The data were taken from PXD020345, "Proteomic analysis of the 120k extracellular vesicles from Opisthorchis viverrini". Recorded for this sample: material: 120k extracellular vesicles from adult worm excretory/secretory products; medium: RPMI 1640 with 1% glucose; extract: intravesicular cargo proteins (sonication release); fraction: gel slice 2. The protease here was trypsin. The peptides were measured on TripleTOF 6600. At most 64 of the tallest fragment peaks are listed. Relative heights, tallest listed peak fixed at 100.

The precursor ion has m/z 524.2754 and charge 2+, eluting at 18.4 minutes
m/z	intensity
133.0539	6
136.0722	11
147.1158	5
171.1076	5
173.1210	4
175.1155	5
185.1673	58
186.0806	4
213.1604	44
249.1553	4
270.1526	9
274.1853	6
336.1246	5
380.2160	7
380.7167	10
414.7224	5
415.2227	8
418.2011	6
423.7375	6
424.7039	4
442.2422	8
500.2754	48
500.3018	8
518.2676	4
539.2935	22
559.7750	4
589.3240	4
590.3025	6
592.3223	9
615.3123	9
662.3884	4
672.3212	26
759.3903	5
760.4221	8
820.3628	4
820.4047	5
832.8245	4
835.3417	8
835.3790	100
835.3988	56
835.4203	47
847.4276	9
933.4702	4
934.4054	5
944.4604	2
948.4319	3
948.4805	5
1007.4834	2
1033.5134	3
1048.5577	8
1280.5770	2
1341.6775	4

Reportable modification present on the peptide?
No.

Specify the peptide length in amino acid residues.
9 residues in total.

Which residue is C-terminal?
That is arginine (R).

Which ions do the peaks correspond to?
m/z 175.1155: y1 +R
m/z 274.1853: y2 +V
m/z 500.2754: y4 +PE
m/z 615.3123: y5 +D
m/z 672.3212: y6 +G
m/z 835.3988: y7 +Y
m/z 418.2011: y7++
m/z 948.4805: y8 +I
m/z 213.1604: b2 +VI
m/z 415.2227: b4-H2O
m/z 185.1673: a2
m/z 336.1246: int(YGD)

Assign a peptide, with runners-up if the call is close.
VIYGDPEVR [confident, 99%]

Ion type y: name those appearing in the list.
y1, y2, y4, y5, y6, y7 and y8.

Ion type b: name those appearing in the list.
b2.

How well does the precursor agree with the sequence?
Taking 524.2771 as the calculated m/z, the error equals -3.3 ppm.

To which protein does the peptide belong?
Uncharacterized protein (T265_05092, A0A074ZKU5), residues 1100 to 1108 (other genes whose proteins hold it: 1).